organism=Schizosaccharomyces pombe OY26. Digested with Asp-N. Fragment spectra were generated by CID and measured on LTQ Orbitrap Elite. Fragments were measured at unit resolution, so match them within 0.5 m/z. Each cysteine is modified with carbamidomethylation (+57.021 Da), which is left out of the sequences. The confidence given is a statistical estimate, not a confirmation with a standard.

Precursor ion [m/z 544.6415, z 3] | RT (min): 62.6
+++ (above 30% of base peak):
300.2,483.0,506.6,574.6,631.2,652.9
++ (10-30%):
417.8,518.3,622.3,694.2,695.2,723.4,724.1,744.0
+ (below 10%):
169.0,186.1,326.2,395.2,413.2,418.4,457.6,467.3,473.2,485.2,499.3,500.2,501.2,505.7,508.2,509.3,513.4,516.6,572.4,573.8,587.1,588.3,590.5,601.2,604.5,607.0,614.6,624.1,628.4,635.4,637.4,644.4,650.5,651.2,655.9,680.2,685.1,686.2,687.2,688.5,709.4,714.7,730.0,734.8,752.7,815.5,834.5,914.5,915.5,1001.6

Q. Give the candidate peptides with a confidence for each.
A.
1. DAGKLSPEGYRVLVK: 99%

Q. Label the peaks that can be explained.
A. y5 614.6, y7 834.5, y7 2+ 417.8, y10 2+ 574.6, y11 2+ 631.2, y13 2+ 723.4, y14 3+ 506.6, b5 485.2, b6 572.4, b12 2+ 637.4, b13 2+ 694.2, y8-H2O 2+ 473.2, b2-H2O 169.0, b5-H2O 467.3, y11-H2O 2+ or y11-NH3 2+ 622.3

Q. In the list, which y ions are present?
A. y5, y7, y10, y11, y13 and y14.

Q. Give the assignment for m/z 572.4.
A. Peak at m/z 572.4, assigned b6: the first 6 residues (DAGKLS), charge 1+.

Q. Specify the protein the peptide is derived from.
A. Probable NAD-specific glutamate dehydrogenase (gdh2, Q9USN5), residues 831 to 845.